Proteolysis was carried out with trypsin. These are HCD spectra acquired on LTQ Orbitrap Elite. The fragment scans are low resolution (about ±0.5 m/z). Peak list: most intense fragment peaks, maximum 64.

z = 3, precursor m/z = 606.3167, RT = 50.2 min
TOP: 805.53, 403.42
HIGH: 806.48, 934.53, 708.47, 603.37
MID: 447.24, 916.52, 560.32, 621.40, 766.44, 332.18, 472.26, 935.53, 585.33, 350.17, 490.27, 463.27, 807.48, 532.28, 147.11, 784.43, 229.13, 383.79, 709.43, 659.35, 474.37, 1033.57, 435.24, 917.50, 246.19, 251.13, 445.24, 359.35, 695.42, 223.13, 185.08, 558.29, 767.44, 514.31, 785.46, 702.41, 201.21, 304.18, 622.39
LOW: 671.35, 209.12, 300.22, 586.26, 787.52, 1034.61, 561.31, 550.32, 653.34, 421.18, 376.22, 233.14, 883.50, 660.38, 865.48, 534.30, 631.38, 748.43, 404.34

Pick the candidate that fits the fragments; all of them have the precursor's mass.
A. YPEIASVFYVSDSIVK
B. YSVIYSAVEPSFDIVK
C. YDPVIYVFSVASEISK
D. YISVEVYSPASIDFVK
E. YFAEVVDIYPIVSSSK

B

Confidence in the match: 98%
What each peak is: y1 147.11, a2 223.13, b2-H2O 233.14, y2 246.19, b2 251.13, b3-H2O 332.18, b3 350.17, y3 359.35, y7(2+) 403.42, b4-H2O 445.24, b4 463.27, y4 474.37, y5-H2O 603.37, y5 621.40, y5 iso1 622.39, b6-H2O 695.42, y6 708.47, y6 iso1 709.43, b7-H2O 766.44, b7-H2O iso1 767.44, b7 784.43, b7 iso1 785.46, y7-H2O 787.52, y7 805.53, y7 iso1 806.48, b8-H2O 865.48, b8 883.50, y8-H2O 916.52, y8 934.53, y8 iso1 935.53, y9 1033.57, y9 iso1 1034.61